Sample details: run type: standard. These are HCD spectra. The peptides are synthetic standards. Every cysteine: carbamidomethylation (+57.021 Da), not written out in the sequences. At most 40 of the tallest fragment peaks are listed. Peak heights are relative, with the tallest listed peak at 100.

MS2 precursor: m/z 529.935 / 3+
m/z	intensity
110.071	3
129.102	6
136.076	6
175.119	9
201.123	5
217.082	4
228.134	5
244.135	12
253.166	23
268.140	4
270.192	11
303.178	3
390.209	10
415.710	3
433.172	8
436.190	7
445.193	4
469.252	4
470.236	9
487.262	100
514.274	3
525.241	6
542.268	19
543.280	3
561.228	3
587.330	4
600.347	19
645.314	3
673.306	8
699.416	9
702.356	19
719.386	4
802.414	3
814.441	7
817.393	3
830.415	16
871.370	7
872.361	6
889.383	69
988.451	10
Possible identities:
1. QRAGEMTDVLPSQR [confident]
Molecular formula: C64H110N22O23S; Theoretical neutral mass: 1586.7835 Da; Observed mass: 1586.783 Da; Order not shown by the fragments: Q1-E5
Interpreted peaks:
y1 175.119
internal-TD 217.082
y4++ 244.135
b2-NH3 268.140
y2 303.178
y3 390.209
b8-H2O++ 436.190
b8++ 445.193
y4-H2O 469.252
y4-NH3 470.236
y4 487.262
a5 514.274
b5-NH3 525.241
b5 542.268
y5 600.347
a6 645.314
b6 673.306
y6 699.416
y7 814.441
b8-H2O 871.370
b8-NH3 872.361
b8 889.383
b9 988.451